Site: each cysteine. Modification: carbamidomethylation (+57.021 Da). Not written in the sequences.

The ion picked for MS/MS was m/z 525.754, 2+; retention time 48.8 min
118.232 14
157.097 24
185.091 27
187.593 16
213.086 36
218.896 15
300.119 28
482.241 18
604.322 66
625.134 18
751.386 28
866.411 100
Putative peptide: SPDFGQFPR
Confidence: very high, 99%
Other possibilities: none
PTMs: none | Molecular formula: C48H67N13O14 | Calculated monoisotopic mass: 1049.4930 Da | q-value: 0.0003 | Protein: 1,4-dihydroxy-2-naphthoyl-CoA synthase (menB, A0AAP3YDF7) | Protein's organism: Bacillus amyloliquefaciens | Observed mass: 1049.493 Da | Order not fixed by the main ion series: G5-R9
Matched peaks:
m/z 157.097: a2
m/z 185.091: b2
m/z 213.086: PD internal
m/z 300.119: b3
m/z 482.241: y8^2+
m/z 604.322: y5
m/z 751.386: y6
m/z 866.411: y7

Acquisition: The sample originates from Bacillus amyloliquefaciens. Sample details: strain: Ba168 (CGMCC 6462); material: culture supernatant proteins; medium: inorganic nitrogen medium (glucose, ammonium sulfate); time: 72 h; extract: ammonium sulfate precipitate, tryptic digest. The digesting enzyme was trypsin. Mass spectrometer used: Q Exactive.